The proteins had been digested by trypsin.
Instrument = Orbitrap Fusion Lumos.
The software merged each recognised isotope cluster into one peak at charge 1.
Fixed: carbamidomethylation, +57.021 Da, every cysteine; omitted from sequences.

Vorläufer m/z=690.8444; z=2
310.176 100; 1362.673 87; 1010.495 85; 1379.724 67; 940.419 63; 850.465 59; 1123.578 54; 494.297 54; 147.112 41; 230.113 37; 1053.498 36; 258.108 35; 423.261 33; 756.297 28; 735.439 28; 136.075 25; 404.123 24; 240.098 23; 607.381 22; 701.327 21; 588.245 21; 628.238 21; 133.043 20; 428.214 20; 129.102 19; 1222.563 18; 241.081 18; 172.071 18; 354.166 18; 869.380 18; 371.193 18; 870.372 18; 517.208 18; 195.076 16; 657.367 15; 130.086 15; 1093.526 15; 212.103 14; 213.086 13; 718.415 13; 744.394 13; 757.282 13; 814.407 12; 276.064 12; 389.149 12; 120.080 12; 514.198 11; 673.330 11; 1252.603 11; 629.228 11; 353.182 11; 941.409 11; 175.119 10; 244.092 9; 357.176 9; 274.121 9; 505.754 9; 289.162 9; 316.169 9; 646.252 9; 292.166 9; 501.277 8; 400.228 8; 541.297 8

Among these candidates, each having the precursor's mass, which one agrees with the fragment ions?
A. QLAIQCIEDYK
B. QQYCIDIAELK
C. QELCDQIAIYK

It's C: QELCDQIAIYK. Matched b and y ions: 3 for A, 2 for B and 13 for C.

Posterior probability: 99%
Fragment annotation:
310.18  y2
1010.50  y8
940.42  b8-18
850.47  y7
1123.58  y9
494.30  y4
147.11  y1
230.11  a2
1053.50  b9-18
258.11  b2
423.26  y3
756.30  b6-18
735.44  y6
136.08  Imm-Y
404.12  internal CDQ
240.10  b2-18
607.38  y5
628.24  b5-18
133.04  Imm-C(cam)
428.21  internal DQIA
129.10  y1-18
241.08  b2-17
354.17  b3-17
869.38  b7-18
371.19  b3
870.37  b7-17
517.21  internal LCDQ
130.09  y1-17
718.42  y6-17
757.28  b6-17
276.06  internal CD
389.15  internal LCD
514.20  b4-17
629.23  b5-17
353.18  b3-18
941.41  b8-17
244.09  internal DQ
357.18  internal DQI
274.12  internal LC
505.75  y8^2
646.25  b5
292.17  y2-18